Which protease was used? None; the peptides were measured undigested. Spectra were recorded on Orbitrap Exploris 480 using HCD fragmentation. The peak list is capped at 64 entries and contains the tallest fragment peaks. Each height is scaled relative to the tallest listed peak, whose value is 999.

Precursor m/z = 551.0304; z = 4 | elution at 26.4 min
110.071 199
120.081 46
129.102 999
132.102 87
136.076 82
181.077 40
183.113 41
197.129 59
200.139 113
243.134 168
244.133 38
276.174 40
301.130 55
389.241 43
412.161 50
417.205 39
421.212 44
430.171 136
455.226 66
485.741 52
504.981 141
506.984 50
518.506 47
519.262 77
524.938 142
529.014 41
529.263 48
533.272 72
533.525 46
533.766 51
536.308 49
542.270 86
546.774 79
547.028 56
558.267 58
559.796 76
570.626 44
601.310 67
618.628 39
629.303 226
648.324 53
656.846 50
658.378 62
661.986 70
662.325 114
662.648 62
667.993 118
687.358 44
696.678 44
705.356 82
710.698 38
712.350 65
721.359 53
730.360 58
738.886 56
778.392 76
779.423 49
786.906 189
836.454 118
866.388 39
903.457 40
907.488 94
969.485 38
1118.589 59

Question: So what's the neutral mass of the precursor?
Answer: 2200.092 Da, from (m/z − 1.00728) × 4.

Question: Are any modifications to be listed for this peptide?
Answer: Nope.

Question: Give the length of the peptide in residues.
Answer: It contains 19 residues.

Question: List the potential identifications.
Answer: AKEYHPDKNPNAGDKFKEI [0.99]

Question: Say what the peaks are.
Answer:
110.071	Imm-H
120.081	Imm-F
132.102	y1
136.076	Imm-Y
183.113	b2-17
200.139	b2
243.134	y2-18
301.130	int(YH)
389.241	y3
412.161	int(EYH-18)
421.212	int(KEY)
430.171	int(EYH)
455.226	int(PDKN)
524.938	y14^3
533.272	y18^4
533.525	y18^4 isotope
536.308	y4
542.270	b9^2
546.774	prec-17^4
547.028	prec-17^4 isotope
558.267	int(KEYH)
559.796	y10^2
570.626	y15^3
601.310	a5
629.303	b5
667.993	y17^3
710.698	y18^3
778.392	y14-17^2
779.423	y6
786.906	y14^2
836.454	y7
907.488	y8
969.485	b8
1118.589	y10